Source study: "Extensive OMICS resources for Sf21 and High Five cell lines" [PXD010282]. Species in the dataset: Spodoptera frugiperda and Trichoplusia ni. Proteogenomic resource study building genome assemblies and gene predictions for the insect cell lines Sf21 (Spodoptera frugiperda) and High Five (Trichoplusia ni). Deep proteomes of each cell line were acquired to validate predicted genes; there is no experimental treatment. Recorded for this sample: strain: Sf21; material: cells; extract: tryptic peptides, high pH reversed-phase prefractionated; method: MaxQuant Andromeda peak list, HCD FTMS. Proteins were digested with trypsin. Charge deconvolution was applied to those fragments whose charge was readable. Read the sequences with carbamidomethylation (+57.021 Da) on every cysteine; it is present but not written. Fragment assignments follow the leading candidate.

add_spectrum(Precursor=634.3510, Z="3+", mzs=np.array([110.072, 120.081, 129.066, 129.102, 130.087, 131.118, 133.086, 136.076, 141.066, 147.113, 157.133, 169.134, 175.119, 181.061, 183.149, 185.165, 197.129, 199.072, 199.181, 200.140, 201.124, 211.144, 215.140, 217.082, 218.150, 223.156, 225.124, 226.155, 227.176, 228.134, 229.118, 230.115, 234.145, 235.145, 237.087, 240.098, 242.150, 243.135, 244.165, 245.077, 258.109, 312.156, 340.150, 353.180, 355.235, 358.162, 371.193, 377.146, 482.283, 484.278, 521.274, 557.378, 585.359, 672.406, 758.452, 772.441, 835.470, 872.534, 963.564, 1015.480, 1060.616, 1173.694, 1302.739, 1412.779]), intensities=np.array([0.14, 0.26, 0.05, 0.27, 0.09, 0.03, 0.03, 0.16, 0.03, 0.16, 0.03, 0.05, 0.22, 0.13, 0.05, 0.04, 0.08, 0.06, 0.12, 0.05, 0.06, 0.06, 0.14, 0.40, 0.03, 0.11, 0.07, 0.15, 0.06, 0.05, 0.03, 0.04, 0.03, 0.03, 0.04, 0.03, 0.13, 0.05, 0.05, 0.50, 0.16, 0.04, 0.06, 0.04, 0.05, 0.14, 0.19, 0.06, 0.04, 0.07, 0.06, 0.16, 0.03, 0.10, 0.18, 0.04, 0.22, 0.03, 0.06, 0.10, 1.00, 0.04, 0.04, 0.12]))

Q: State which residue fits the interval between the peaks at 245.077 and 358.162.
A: The spacing comes out at 113.085. That corresponds to leucine or isoleucine (L/I), residue mass 113.084.

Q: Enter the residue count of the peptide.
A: The peptide is 16 residues long.

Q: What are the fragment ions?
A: {"175.119": "y1", "557.378": "y5", "672.406": "y6", "835.470": "y7", "963.564": "y8", "482.283": "y8^2", "1060.616": "y9", "1173.694": "y10", "1302.739": "y11", "772.441": "y13^2", "245.077": "b2", "358.162": "b3", "1412.779": "y12-18", "340.150": "b3-18", "217.082": "a2", "183.149": "internal-IP-28", "199.181": "internal-LL-28", "211.144": "internal-IP", "215.140": "internal-EL-28", "225.124": "internal-EL-18", "226.155": "internal-PK", "227.176": "internal-LL", "230.115": "internal-QE-28", "240.098": "internal-QE-18", "242.150": "internal-LQ", "243.135": "internal-EL", "258.109": "internal-QE", "353.180": "internal-LQE-18", "355.235": "internal-LLQ", "371.193": "internal-LQE", "484.278": "internal-ELLQ", "136.076": "Imm-Y"}

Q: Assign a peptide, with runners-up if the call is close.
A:
#1 DELLQEIPKYDALVVR (99%)